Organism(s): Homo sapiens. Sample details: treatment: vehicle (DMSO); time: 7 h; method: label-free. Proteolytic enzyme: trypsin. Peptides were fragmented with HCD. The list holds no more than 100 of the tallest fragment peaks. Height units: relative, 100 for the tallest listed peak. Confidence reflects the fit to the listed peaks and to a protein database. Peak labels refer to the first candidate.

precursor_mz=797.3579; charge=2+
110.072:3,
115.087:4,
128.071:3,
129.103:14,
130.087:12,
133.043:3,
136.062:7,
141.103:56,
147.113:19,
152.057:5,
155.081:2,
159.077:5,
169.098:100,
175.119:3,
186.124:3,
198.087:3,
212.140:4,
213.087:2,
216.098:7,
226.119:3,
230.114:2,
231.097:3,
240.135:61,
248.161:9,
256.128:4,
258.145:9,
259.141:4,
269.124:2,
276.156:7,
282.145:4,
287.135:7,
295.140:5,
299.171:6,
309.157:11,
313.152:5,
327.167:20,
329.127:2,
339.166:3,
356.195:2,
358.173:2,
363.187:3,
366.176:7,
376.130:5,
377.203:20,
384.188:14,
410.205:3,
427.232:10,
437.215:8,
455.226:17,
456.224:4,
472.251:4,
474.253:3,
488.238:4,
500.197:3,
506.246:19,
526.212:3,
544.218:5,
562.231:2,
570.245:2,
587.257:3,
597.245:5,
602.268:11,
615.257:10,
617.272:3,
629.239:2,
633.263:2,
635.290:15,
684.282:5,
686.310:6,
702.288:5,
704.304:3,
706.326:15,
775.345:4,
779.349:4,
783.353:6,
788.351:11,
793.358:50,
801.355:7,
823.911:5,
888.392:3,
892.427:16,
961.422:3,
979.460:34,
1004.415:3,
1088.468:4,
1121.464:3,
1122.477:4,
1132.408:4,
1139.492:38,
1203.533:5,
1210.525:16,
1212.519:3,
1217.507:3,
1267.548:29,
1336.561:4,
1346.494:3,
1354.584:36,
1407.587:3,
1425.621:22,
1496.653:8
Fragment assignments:
147.113,y1
276.156,y2
377.203,y3
506.246,y4
635.290,y5
706.326,y6
793.358,y7
892.427,y8
979.460,y9
1139.492,y10
570.245,y10²⁺
1210.525,y11
1267.548,y12
1354.584,y13
1425.621,y14
1496.653,y15
169.098,b2
240.135,b3
327.167,b4
384.188,b5
455.226,b6
615.257,b7
702.288,b8
801.355,b9
888.392,b10
1088.468,b12
1217.507,b13
129.103,y1-H2O
130.087,y1-NH3
258.145,y2-H2O
488.238,y4-H2O
617.272,y5-H2O
775.345,y7-H2O
1336.561,y13-H2O
704.304,y14-H2O²⁺
309.157,b4-H2O
366.176,b5-H2O
437.215,b6-H2O
597.245,b7-H2O
684.282,b8-H2O
783.353,b9-H2O
141.103,a2
212.140,a3
299.171,a4
356.195,a5
427.232,a6
587.257,a7
788.351,p-H2O²⁺
159.077,internal-AS
198.087,internal-ASG-H2O
213.087,internal-ET-H2O
216.098,internal-ASG
230.114,internal-AAS
231.097,internal-ET
287.135,internal-AASG
376.130,internal-SGAC[Carbamidomethyl]
133.043,Imm-C(cam)
Candidate peptides:
1. PAASGAC[Carbamidomethyl]SVSAEETEK (0.99)
Modifications: carbamidomethylation on C7
Theoretical neutral mass: 1592.6988 Da
Protein: tRNA-specific adenosine deaminase 2 (ADAT2, Q7Z6V5)
Location: 9-24
Organism: Homo sapiens